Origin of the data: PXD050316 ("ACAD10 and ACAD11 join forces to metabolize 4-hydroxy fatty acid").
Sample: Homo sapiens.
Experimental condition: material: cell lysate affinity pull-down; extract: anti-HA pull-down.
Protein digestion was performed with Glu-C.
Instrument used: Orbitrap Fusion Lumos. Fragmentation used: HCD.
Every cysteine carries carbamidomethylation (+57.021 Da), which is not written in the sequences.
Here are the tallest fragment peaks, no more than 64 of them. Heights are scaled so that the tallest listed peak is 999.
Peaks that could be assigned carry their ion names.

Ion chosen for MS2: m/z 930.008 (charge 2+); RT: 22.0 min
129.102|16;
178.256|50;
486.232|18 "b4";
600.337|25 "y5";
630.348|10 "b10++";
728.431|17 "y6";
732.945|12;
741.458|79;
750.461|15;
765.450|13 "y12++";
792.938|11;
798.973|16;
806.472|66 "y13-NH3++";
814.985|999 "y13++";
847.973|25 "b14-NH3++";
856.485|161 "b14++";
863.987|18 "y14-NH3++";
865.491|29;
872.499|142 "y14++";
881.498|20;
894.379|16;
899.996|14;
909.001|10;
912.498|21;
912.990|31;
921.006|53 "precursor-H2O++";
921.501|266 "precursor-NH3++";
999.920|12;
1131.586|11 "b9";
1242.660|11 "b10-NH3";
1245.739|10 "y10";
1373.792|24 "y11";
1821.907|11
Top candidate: DDVRQYVVRKPLNKE
Reliability: very strong, 99%
Modified residues: none; Molecular formula: C81H135N25O25; Monoisotopic mass: 1858.0061 Da; Explained intensity: 84%; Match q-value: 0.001; Protein: Small ribosomal subunit protein eS6 (RPS6, P62753)